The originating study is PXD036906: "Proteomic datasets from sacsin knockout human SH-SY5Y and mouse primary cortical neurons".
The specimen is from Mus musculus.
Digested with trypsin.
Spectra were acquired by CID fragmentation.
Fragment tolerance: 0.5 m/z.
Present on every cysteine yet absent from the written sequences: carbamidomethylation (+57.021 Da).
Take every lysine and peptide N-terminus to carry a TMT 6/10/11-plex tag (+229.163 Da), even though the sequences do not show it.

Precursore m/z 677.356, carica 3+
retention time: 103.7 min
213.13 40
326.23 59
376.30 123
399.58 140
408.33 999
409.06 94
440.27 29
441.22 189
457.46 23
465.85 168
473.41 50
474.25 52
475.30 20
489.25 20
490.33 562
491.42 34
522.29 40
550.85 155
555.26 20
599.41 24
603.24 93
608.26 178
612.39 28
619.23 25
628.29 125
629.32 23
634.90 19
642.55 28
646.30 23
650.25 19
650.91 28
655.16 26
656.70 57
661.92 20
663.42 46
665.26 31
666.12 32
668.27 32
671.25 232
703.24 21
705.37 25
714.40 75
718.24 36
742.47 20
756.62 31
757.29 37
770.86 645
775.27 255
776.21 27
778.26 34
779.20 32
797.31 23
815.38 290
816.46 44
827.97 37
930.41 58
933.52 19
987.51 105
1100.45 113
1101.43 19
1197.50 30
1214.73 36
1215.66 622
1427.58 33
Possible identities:
- LMGDEPDLDPDINK, very strong
Modifications: only the fixed ones; Molecular formula: C82[13C]8H146N18[15N]2O30S; Share of listed intensity explained: 82%; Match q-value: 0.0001; From protein: Ubiquitin carboxyl-terminal hydrolase 9X (Usp9x, P70398); Neutral mass: 2029.046 Da
Explained peaks:
- y1, 376.30
- y2, 490.33
- y3, 603.24
- y4, 718.24
- y5, 815.38
- y5^2+, 408.33
- y6, 930.41
- y6^2+, 465.85
- y7^2+, 522.29
- b2, 474.25
- b4, 646.30
- b5, 775.27
- b7, 987.51
- b8, 1100.45
- b8^2+, 550.85
- b9, 1215.66
- b9^2+, 608.26
- b10^2+, 656.70
- b11, 1427.58
- b11^2+, 714.40
- b12^2+, 770.86
- b13^2+, 827.97
- y5-H2O, 797.31
- b5-H2O, 757.29
- b9-H2O, 1197.50
- b9-H2O^2+, 599.41
- b11-H2O^2+, 705.37
- y9^2+ or b4-H2O, 628.29
- precursor-H2O^3+, 671.25
- b2 M+1, 475.30
- y2 M+1, 491.42
- b5 M+1, 776.21
- y5 M+1, 816.46
- b8 M+1, 1101.43